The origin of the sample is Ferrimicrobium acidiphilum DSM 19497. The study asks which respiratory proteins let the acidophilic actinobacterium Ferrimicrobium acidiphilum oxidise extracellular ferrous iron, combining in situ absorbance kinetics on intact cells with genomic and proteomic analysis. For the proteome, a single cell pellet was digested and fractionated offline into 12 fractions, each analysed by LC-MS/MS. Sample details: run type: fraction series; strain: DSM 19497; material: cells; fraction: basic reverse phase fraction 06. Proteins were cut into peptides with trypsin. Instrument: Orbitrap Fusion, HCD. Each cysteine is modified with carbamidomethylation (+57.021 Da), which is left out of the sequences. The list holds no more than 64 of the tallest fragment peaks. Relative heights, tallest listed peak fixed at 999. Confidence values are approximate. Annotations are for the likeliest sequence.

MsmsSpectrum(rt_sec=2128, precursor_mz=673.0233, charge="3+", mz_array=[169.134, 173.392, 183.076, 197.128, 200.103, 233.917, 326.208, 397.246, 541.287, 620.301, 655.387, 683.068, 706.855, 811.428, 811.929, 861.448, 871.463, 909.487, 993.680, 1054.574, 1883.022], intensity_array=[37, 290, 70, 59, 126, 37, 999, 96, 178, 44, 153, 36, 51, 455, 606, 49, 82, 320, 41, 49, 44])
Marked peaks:
- 169.134: internal-PV-CO
- 183.076: b2-NH3
- 197.128: internal-PV
- 200.103: b2
- 620.301: y5
- 811.428: y14^2+
- 811.929: b15-H2O^2+
- 909.487: y16^2+
- 1054.574: y9
ID: AQPVPIGHYLLAHGWAMR
Conf.: uncertain, 60%